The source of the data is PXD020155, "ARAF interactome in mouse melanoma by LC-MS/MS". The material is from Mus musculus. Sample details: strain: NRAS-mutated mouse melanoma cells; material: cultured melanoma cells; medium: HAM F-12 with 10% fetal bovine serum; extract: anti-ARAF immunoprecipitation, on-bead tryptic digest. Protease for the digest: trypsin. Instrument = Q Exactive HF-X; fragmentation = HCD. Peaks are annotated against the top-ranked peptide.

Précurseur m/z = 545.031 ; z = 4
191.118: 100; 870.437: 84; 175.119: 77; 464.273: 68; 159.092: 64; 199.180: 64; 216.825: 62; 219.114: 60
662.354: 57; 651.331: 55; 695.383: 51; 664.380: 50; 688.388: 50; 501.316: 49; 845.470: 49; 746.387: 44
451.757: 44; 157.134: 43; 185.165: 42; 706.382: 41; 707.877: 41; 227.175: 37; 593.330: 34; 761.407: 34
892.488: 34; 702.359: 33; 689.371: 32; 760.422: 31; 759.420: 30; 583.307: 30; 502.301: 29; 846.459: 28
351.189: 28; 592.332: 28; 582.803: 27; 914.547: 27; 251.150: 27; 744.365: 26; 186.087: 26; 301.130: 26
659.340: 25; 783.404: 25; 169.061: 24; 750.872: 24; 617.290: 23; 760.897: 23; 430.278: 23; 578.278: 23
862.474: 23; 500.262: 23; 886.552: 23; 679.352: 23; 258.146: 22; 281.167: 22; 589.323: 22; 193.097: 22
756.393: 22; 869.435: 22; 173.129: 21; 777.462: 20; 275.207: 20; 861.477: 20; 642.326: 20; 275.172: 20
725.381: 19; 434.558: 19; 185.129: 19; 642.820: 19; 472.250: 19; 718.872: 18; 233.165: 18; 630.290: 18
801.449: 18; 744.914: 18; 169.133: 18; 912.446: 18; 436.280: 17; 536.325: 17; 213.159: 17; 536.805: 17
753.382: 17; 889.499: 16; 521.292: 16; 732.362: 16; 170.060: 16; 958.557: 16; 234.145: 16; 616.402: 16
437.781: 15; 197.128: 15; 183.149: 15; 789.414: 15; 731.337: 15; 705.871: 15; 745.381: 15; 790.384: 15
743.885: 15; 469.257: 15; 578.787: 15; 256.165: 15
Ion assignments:
immonium W	159.092
b3	256.165
y2-NH3	258.146
y2	275.172
y8-H2O++	500.262
y4	502.301
y5	688.388
y11-H2O++	702.359
b13++	745.381
y12-NH3++	753.382
b7	756.393
y6	801.449
What it could be:
1. AAIVYHTKEM(+15.99)ESIWNLQK | very likely, 90%
Explained intensity: 11% | Bond coverage: 6 of 17 | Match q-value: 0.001 | Stretches of unproven order: A1-I3, V4-T7, K8-S12, N15-L16, Q17-K18
Apparently also in the isolation window: GRHIPVAWENKDIYAAAIR (4+, m/z 545.80): y1 175.119, b3 351.189, y4 430.278, b4 464.273, y5 501.316, y6 664.380, y7 777.462, y8 892.488